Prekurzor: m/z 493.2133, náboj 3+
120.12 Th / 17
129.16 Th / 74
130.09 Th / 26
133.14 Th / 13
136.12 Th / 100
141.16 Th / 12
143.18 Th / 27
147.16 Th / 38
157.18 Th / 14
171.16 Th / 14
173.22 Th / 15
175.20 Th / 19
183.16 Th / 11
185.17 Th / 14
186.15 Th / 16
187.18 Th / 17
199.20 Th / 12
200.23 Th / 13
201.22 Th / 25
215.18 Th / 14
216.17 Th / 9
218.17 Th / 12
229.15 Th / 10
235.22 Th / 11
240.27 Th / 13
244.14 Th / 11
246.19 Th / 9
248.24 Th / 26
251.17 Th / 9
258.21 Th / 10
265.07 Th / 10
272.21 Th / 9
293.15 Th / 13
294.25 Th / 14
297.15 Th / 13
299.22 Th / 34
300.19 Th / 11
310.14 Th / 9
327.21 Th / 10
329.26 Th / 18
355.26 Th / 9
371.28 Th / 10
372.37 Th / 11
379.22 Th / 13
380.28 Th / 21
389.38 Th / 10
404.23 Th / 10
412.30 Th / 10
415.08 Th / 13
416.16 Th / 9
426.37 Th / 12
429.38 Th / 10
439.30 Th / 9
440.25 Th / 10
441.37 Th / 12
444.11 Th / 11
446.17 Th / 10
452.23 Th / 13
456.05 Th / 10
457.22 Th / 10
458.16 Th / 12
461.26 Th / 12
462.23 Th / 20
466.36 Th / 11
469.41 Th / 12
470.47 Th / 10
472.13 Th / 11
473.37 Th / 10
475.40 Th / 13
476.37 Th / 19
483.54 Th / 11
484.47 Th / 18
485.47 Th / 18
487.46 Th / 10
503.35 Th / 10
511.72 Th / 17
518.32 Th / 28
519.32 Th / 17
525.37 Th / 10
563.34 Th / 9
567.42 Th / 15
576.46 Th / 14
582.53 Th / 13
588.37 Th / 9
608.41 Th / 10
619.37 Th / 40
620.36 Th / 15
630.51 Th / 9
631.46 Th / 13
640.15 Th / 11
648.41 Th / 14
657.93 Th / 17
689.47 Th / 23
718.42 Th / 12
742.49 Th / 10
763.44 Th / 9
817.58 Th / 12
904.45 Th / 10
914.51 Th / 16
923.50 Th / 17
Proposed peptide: YYEVC[Carbamidomethyl]DERDTK
Estimated confidence: 99%
Chemical formula: C62H92N16O24S; Monoisotopic mass: 1476.6191 Da; Error: -0.7 ppm; Explained intensity: 23%; Bonds covered: 6 of 10; Stretches of unproven order: E3-V4, E7-D9
Fragment ions: y1-H2O = 129.16, Y immonium = 136.12, y1 = 147.16, y2 = 248.24, a2 = 299.22, b2 = 327.21, y7++ = 462.23, y9++ = 576.46, y5 = 648.41, y6 = 763.44, y7 = 923.50

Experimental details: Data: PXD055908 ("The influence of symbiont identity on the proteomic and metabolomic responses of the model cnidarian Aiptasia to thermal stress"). The sample was sourced from Exaiptasia diaphana. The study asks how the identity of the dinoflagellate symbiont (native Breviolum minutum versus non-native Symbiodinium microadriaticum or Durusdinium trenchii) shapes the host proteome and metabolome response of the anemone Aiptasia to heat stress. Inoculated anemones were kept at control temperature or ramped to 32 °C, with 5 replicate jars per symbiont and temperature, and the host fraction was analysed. Conditions of this sample: material: host tissue fraction (symbionts removed). Proteins were proteolysed with trypsin. Spectra from Orbitrap Fusion Lumos, fragmentation method HCD. MS2 resolution: low (0.5 m/z tolerance).